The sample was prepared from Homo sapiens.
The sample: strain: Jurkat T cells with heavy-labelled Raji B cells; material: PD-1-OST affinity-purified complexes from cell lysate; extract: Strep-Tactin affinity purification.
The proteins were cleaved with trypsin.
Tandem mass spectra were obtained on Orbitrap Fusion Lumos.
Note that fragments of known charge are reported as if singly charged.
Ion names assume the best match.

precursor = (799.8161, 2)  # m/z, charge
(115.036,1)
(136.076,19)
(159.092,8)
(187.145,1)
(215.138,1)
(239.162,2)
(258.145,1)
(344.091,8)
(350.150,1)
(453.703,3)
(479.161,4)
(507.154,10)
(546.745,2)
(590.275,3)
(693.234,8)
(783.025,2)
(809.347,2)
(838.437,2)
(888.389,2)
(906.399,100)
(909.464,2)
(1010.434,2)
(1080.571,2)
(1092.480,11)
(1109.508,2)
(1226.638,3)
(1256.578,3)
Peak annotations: y7 at 809.347 | y8 +P at 906.399 | y8(2+) at 453.703 | y9 +W at 1092.480 | y9(2+) at 546.745 | b3 +C(pyrocam)AE at 344.091 | b4 +Y at 507.154 | b5 +W at 693.234 | y8-H2O at 888.389 | a4 at 479.161 | internal YW at 350.150 | imm(Y) at 136.076 | imm(W) at 159.092
Peptide call: C(pyrocam)AEYWPSMEEGTR, about even